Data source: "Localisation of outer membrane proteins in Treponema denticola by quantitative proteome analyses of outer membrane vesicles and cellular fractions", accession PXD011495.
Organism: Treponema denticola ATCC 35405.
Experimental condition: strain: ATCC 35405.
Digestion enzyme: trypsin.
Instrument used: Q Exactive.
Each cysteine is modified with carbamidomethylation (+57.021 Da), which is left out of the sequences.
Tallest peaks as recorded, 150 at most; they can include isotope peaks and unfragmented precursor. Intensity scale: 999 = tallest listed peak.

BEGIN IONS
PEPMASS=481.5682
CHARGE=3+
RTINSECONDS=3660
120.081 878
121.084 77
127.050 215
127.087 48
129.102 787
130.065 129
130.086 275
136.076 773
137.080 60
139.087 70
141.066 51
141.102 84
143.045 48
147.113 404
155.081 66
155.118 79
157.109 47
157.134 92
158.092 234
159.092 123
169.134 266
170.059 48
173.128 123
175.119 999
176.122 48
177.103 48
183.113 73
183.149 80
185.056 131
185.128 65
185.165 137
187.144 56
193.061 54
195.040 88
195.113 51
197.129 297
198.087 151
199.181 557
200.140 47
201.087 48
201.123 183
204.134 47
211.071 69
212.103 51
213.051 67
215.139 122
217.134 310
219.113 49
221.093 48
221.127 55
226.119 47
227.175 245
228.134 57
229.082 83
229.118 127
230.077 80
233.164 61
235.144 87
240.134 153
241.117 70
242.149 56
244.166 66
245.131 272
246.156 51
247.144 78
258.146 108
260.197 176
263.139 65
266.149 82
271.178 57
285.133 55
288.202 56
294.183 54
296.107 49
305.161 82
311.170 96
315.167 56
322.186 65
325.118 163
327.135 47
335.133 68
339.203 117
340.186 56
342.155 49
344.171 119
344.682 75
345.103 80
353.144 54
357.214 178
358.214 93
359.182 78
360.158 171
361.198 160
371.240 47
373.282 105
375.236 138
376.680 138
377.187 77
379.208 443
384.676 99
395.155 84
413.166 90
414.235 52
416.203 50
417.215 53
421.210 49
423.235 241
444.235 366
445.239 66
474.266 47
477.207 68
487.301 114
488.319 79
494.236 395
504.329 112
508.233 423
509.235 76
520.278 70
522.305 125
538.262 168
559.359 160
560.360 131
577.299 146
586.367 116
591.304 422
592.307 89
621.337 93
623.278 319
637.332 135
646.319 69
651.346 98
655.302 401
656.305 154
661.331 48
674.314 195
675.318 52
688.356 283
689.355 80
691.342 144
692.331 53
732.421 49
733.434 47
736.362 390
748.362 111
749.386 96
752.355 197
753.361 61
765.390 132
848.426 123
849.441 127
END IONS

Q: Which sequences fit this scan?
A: KEVYGNPFM(ox)WR, confident

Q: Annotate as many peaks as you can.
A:
175.119: y(1)
120.081: imm F
136.076: imm Y
508.233: y(3)
591.304: y(4)-CH4SO
655.302: y(4)
444.235: y(3)-CH4SO
688.356: y(5)-CH4SO
158.092: y(1)-NH3
752.355: y(5)
674.314: b(6)-NH3
357.214: b(3)
361.198: y(2)
656.305: y(4) M+1
240.134: b(2)-H2O
577.299: b(5)
691.342: b(6)
376.680: y(5)++
159.092: imm W
344.171: y(2)-NH3
339.203: b(3)-H2O
258.146: b(2)
358.214: b(3) M+1
592.307: y(4)-CH4SO M+1
689.355: y(5)-CH4SO M+1
121.084: imm F M+1
509.235: y(3) M+1
344.682: y(5)-CH4SO++
241.117: b(2)-NH3
520.278: b(4)
335.133: int YGN
445.239: y(3)-CH4SO M+1
753.361: y(5) M+1
137.080: imm Y M+1
340.186: b(3)-NH3
675.318: b(6)-NH3 M+1
176.122: y(1) M+1
157.109: y(1)-H2O

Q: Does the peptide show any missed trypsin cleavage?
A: 1 altogether: after K1.

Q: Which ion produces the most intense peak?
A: The annotation at m/z 175.119 is y(1), which stands for the last residue (R), charge 1+.

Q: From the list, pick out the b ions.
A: b2, b3, b4, b5 and b6.